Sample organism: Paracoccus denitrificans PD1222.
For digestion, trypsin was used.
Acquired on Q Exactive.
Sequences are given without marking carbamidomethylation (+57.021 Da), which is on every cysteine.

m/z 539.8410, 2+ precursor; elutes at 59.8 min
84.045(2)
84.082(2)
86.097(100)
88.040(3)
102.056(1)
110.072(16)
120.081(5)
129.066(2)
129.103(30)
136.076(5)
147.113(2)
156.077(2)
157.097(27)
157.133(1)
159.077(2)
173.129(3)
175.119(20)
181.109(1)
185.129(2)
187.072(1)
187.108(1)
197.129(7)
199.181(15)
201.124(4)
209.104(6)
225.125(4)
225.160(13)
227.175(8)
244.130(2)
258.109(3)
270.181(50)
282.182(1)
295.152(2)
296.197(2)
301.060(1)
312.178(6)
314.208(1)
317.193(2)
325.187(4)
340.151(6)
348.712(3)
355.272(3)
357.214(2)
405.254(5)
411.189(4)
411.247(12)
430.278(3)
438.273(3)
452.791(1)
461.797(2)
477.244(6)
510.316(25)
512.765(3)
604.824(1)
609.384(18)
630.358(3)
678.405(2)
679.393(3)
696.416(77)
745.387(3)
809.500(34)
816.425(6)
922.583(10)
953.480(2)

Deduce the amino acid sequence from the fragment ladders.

The precursor, m/z 539.8410 with charge state 2+, has neutral mass 1077.667 Da.

y-ion series, C-terminus onward, starting at 19.018 (water plus a proton):
y1 175.119: +156.101 = R
y2 312.178: +137.059 = H
y3 411.247: +99.069 = V
y4 510.316: +99.069 = V
y5 609.384: +99.068 = V
y6 696.416: +87.032 = S
y7 809.500: +113.084 = L/I
y8 922.583: +113.083 = L/I
The last y ion falls 156.09 short of MH+, which corresponds to possibly R, or G + V

From a start of one proton (1.007), the b ions read from the N-terminal end:
b? 157.097: +156.090 = possibly R, or G + V
b? 270.181: +113.084 = L/I

From these steps alone: {156.090}LLSVVVHR. L = Leu or Ile.

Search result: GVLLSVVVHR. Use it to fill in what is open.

156.090: GV, 156.090 by calculation
Total: 1077.666 Da calculated, 1077.667 Da from the precursor.

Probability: 0.99
Labelled peaks:
| m/z | ion |
|---|---|
| 175.12 | y1 |
| 312.18 | y2 |
| 411.25 | y3 |
| 510.32 | y4 |
| 609.38 | y5 |
| 696.42 | y6 |
| 348.71 | y6 2+ |
| 809.50 | y7 |
| 405.25 | y7 2+ |
| 922.58 | y8 |
| 461.80 | y8 2+ |
| 157.10 | b2 |
| 270.18 | b3 |
| 295.15 | y2-NH3 |
| 678.41 | y6-H2O |
| 679.39 | y6-NH3 |
| 129.10 | a2 |
| 173.13 | LS-CO internal |
| 187.11 | SV internal |
| 199.18 | LL-CO internal |
| 201.12 | LS internal |
| 227.18 | LL internal |
| 296.20 | LLS-H2O internal |
| 314.21 | LLS internal |
| 86.10 | imm L/I |
| 110.07 | imm H |